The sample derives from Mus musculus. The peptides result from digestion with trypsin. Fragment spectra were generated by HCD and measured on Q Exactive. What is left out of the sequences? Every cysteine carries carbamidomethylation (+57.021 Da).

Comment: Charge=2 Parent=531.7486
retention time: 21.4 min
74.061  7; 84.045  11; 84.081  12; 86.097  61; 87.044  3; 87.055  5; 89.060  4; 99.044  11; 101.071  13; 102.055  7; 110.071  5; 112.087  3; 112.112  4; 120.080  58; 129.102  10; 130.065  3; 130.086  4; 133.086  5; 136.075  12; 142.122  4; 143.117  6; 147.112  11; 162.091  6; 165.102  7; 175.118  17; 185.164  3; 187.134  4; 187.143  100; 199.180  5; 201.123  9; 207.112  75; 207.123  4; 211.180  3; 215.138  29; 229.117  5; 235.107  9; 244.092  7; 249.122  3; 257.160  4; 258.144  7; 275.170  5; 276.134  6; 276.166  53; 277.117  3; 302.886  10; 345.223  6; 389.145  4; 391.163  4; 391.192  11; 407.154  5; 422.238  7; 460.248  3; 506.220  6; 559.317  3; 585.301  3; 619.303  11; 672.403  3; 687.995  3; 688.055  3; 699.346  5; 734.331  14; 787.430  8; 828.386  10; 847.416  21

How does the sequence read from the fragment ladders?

The precursor is at m/z 531.7486, its charge is 2+, and its neutral mass is 1061.483 Da.

The y series goes from the C-terminus, and its starting value is water plus a proton (19.018):
y1 147.112: +128.094 = K
y2 275.170: +128.058 = Q
y3 422.238: +147.068 = F
y4 585.301: +163.063 = Y
y5 699.346: +114.045 = N
y6 828.386: +129.040 = E
From the last y ion up to MH+: 234.10 = a gap consistent with A + Y, or F + S, or H + P

What the steps support is {234.10}ENYFQK; they leave the rest open.

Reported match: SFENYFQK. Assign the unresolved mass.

234.10 Da is SF, whose residues add up to 234.100.
Total: 1061.482 Da calculated, 1061.483 Da from the precursor.

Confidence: secure, 99%
Marked peaks: imm. E-H2O at 84.045, imm. K-NH3 at 84.081, imm. N at 87.055, imm. Q at 101.071, imm. E at 102.055, imm. F at 120.080, y1-H2O at 129.102, y1-NH3 at 130.086, imm. Y at 136.075, y1 at 147.112, a2 at 207.112, b2 at 235.107, y2-H2O at 257.160, y2-NH3 at 258.144, y2 at 275.170, internal ENY-H2O at 389.145, internal FEN at 391.163, internal ENY at 407.154, y3 at 422.238, y4 at 585.301, y5 at 699.346, y6 at 828.386